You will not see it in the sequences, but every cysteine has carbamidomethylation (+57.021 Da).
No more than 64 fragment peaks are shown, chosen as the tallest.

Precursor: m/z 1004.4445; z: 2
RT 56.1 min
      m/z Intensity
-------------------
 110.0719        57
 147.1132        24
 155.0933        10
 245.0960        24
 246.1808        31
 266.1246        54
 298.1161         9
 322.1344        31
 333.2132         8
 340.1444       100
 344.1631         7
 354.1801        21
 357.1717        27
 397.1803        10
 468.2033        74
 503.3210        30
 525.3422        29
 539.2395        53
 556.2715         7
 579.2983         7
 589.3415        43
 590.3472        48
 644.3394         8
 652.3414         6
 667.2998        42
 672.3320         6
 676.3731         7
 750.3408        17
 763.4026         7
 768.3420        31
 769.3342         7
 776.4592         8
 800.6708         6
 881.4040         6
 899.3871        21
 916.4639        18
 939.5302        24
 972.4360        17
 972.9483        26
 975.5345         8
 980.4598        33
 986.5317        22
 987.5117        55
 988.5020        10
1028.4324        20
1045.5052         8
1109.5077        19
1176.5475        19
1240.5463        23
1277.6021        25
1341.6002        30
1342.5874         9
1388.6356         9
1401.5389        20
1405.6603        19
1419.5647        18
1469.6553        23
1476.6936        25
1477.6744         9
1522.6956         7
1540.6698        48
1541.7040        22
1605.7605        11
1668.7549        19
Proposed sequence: AMHQAQTMEGCSSPM(ox)VVK
Reliability: very strong, 99%
Other possibilities: -
PTMs: oxidation on M15
Precursor error: +3.1 ppm
Explained intensity: 67%
Precursor neutral mass: 2006.874 Da
Order taken from the database: A1-H3, G10-C11, P14-V16
Fragment assignments: 110.0719 (immonium H), 147.1132 (y1), 245.0960 (internal-PM(ox)), 246.1808 (y2), 266.1246 (internal-HQ), 322.1344 (b3-H2O), 340.1444 (b3), 344.1631 (internal-PM(ox)V), 468.2033 (b4), 525.3422 (y5-CH4SO), 539.2395 (b5), 589.3415 (y5), 667.2998 (b6), 676.3731 (y6), 750.3408 (b7-H2O), 763.4026 (y7), 768.3420 (b7), 899.3871 (b8), 916.4639 (y9-CH4SO), 980.4598 (y9), 1028.4324 (b9), 1045.5052 (y10-CH4SO), 1109.5077 (y10), 1176.5475 (y11-CH4SO), 1240.5463 (y11), 1341.6002 (y12), 1401.5389 (b13-H2O), 1419.5647 (b13), 1469.6553 (y13), 1476.6936 (y14-CH4SO), 1522.6956 (y14-H2O), 1540.6698 (y14), 1668.7549 (y15)

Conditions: The specimen is from Homo sapiens. The digestion used trypsin. The spectra were recorded with HCD fragmentation.